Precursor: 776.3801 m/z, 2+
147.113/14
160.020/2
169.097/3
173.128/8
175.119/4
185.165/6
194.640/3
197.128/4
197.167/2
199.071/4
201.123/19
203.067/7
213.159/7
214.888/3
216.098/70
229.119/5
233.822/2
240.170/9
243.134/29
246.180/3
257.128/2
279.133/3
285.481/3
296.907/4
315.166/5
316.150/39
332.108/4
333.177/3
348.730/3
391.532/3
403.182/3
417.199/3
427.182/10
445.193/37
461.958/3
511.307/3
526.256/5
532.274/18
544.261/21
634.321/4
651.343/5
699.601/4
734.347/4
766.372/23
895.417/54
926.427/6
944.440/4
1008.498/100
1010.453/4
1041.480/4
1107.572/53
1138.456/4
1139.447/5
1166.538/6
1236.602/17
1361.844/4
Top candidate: SDLEVLEDQNYVK, very strong
Elemental formula: C67H106N16O26; Monoisotopic mass: 1550.7464 Da; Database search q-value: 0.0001; Source protein: Origin recognition complex subunit 2 (Orc2, Q60862); Protein's organism: Mus musculus
Peak assignments:
- y1, 147.113
- y2, 246.180
- y5, 651.343
- y6, 766.372
- y7, 895.417
- y8, 1008.498
- y9, 1107.572
- y10, 1236.602
- b2, 203.067
- b3, 316.150
- b4, 445.193
- b5, 544.261
- y5-NH3, 634.321
- b4-H2O, 427.182
- b5-H2O, 526.256
- a4, 417.199
- VL-CO internal, 185.165
- DL-CO internal, 201.123
- VL internal, 213.159
- DL internal, 229.119
- LE internal, 243.134

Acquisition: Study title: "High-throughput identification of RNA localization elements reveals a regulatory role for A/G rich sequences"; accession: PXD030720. The sample was taken from Mus musculus. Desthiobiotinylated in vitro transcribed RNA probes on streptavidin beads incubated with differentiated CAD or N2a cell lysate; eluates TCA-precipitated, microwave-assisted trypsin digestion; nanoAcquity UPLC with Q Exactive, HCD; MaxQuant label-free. Recorded for this sample: material: RNA pull-down eluate from differentiated neuronal cell lysate; extract: desthiobiotinylated RNA affinity purification. Protease used: trypsin. Spectra from Q Exactive HF. Fragment m/z values are singly charged equivalents where a charge could be assigned, and as recorded otherwise.